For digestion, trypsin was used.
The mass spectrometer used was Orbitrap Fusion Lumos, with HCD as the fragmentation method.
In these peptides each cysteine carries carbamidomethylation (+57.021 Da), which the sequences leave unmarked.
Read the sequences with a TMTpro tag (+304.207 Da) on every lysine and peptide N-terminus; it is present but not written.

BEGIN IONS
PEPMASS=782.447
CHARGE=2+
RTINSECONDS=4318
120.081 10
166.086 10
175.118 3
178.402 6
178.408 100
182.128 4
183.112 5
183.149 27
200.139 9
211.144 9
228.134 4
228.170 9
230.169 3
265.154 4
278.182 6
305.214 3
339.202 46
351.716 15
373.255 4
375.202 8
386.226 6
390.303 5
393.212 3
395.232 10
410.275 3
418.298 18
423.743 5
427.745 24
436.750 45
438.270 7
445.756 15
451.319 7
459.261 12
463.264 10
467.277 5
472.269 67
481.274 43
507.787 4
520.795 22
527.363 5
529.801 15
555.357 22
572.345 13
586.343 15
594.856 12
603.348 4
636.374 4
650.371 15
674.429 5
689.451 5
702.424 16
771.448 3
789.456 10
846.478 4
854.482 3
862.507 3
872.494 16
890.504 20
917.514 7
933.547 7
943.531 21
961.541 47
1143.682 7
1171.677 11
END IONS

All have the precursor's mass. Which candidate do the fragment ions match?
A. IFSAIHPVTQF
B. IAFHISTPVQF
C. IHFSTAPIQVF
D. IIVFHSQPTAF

Choose C, IHFSTAPIQVF.

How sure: 99%
Marked peaks: 166.086 = y1, 265.154 = y2, 393.212 = y3, 603.348 = y5, 418.298 = b1, 555.357 = b2, 702.424 = b3, 789.456 = b4, 890.504 = b5, 445.756 = b5++, 961.541 = b6, 481.274 = b6++, 529.801 = b7++, 1171.677 = b8, 586.343 = b8++, 650.371 = b9++, 375.202 = y3-H2O, 771.448 = b4-H2O, 872.494 = b5-H2O, 436.750 = b5-H2O++, 943.531 = b6-H2O, 472.269 = b6-H2O++, 520.795 = b7-H2O++, 390.303 = a1, 527.363 = a2, 674.429 = a3, 862.507 = a5, 933.547 = a6, 1143.682 = a8, 183.149 = int(PI-CO), 200.139 = int(QV-CO), 211.144 = int(PI), 228.134 = int(QV), 339.202 = int(PIQ), 438.270 = int(PIQV), 120.081 = imm(F), 305.214 = cleaved tag